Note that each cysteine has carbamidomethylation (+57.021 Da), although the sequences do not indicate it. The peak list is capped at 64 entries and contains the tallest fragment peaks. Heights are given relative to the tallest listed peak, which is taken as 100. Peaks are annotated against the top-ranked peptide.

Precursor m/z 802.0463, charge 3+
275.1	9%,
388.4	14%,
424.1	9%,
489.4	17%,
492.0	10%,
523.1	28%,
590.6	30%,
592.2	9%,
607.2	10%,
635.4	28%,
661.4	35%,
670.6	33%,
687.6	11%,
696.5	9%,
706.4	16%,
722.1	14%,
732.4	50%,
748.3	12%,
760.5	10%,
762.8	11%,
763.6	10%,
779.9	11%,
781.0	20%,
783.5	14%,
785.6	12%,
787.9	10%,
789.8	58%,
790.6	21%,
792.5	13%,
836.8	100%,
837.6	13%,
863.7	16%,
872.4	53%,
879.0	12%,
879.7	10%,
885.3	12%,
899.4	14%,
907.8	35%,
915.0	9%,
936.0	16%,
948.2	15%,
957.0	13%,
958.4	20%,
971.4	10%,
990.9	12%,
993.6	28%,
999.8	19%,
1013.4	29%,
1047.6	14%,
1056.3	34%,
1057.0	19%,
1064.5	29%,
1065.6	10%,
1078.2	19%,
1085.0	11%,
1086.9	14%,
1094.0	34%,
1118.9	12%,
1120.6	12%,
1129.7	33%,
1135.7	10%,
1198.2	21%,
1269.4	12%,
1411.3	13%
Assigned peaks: [(275.1, "y3"), (388.4, "y4"), (489.4, "y5"), (590.6, "y6"), (607.2, "b5"), (635.4, "b11 2+"), (661.4, "y7"), (670.6, "b12 2+"), (696.5, "y15 2+"), (706.4, "b13 2+"), (732.4, "y8"), (760.5, "y16 2+"), (836.8, "b15 2+"), (872.4, "b16 2+"), (879.7, "y9"), (885.3, "b7"), (907.8, "b17 2+"), (957.0, "y19 2+"), (958.4, "b18 2+"), (993.6, "y10"), (1013.4, "b8"), (1064.5, "y11"), (1085.0, "b21-H2O 2+"), (1086.9, "y21 2+"), (1094.0, "b21 2+"), (1120.6, "b22-H2O 2+"), (1129.7, "b22 2+"), (1135.7, "y12"), (1269.4, "b11")]
Suggested sequence: ACFLDDYQGQAAANFAATTLGAK (confidence 0.99)
Modified residues: only the fixed ones
Molecular formula: C105H158N28O35S
Precursor error: +0.2 ppm
Explained intensity: 57%
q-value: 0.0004
Precursor neutral mass: 2403.117 Da

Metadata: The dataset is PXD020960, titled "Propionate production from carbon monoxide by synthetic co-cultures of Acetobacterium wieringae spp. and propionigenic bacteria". Organisms in this study: Acetobacterium wieringae and Anaerotignum neopropionicum DSM 3847. The sample: strain: Acetobacterium wieringae strain JM + Anaerotignum neopropionicum DSM 3847; material: cell pellet; treatment: carbon monoxide with 20 mM acetate; medium: basal medium with 1 mM formate, 0.1 g/L yeast extract, 20 mM acetate, CO/N2/CO2 (50:30:20) headspace; time: day 4; extract: SDS lysate, in-gel trypsin digest; fraction: gel slice 2. The peptides result from digestion with trypsin. Measured on LTQ Orbitrap (CID). Fragment tolerance: 0.5 m/z.